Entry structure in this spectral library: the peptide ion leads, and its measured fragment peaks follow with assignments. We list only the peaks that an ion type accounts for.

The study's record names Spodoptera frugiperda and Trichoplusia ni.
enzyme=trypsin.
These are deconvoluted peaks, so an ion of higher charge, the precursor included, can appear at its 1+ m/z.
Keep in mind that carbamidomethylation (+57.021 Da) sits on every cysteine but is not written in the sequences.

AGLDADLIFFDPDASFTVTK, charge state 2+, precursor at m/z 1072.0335
120.081	28	immonium F
129.102	14	y1-H2O
147.113	9	y1
171.113	7	internal GL
187.071	7	internal DA
201.123	6	internal TV
213.087	8	internal DP
229.118	16	internal LD
242.150	15	b3
248.161	18	y2
284.124	17	internal PDA
286.141	15	internal GLD
300.155	24	internal LDA
302.098	25	internal DAD
339.167	7	b4-H2O
342.201	7	internal DLI
347.230	7	y3
357.176	29	b4
371.153	9	internal PDAS
415.181	18	internal LDAD
428.214	9	b5
448.277	21	y4
525.230	23	b6-H2O
543.241	36	b6
595.344	18	y5
628.329	8	a7
638.314	12	b7-H2O
656.323	34	b7
682.385	11	y6
753.416	24	y7
947.482	8	y9-H2O
965.493	100	y9
1080.526	18	y10
1227.597	13	y11
1228.582	9	y11 isotope
1374.658	44	y12
Reliability: 0.99